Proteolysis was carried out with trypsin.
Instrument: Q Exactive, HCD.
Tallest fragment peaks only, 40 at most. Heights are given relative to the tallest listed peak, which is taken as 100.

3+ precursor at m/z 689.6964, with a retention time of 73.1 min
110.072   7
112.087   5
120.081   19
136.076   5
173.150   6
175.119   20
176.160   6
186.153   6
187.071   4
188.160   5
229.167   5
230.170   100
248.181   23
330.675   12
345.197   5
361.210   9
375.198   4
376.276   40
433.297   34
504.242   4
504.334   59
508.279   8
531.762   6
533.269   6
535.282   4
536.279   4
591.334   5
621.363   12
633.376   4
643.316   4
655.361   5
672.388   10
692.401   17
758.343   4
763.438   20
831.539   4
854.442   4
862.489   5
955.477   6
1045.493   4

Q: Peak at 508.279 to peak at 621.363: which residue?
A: The spacing comes out at 113.084. That corresponds to leucine or isoleucine (L/I), residue mass 113.084.

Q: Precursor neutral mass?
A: Result 2066.067 Da; calc: (m/z − 1.00728) × 3.

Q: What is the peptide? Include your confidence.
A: (tmt)-MFLAALESSLDREAER
Certainty: 99%

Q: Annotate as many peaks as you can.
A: 112.087 [imm. R-NH3], 120.081 [imm. F], 175.119 [y1], 230.170 [cleaved tag], 330.675 [y5 2+], 361.210 [b1], 375.198 [y3], 504.242 [y4], 508.279 [b2], 531.762 [y9 2+], 621.363 [b3], 643.316 [y5-NH3], 692.401 [b4], 758.343 [y6-NH3], 763.438 [b5], 1045.493 [y9-NH3]